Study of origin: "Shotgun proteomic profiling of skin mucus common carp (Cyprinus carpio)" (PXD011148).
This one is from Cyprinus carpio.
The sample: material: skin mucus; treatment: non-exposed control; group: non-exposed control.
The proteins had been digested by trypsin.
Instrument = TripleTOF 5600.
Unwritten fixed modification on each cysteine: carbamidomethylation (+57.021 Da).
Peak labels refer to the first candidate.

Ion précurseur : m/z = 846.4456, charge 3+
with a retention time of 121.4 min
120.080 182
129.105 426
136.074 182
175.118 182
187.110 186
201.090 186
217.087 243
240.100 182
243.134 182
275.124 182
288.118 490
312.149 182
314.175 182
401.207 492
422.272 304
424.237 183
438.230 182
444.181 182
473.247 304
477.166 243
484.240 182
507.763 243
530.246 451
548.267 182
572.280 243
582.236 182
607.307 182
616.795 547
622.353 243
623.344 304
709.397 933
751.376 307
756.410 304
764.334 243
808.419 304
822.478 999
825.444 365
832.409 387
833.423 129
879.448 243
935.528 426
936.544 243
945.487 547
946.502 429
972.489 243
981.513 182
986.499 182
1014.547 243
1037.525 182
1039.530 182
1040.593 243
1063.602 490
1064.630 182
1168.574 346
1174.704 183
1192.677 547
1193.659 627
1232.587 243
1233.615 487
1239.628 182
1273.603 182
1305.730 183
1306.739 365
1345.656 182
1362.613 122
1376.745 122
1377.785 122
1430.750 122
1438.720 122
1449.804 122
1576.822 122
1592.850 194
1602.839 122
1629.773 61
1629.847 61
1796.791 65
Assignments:
822.48,y7
709.40,y6
616.80,b11²⁺
945.49,b8
1192.68,y10
288.12,internal-DAT
1063.60,y9
422.27,y3
473.25,b8²⁺
622.35,y5
477.17,b4
572.28,b10-H2O²⁺
1232.59,b11
1592.85,y14
1305.73,y11
120.08,Imm-F
1345.66,b12
Best hit: [Acetyl]-M[Oxidation]DATKNLISEALEQLLSAEFKK
Confidence in the match: highly likely, 90%
Chemical formula: C111H185N27O38S | Calculated monoisotopic mass: 2536.3095 Da | Matched intensity: 34% | Protein's organism: Cyprinus carpio | Measured neutral mass: 2536.315 Da | Order not shown by the fragments: M1-T4, K5-I8, S9-A11, Q14-L15, A18-E19, F20-K22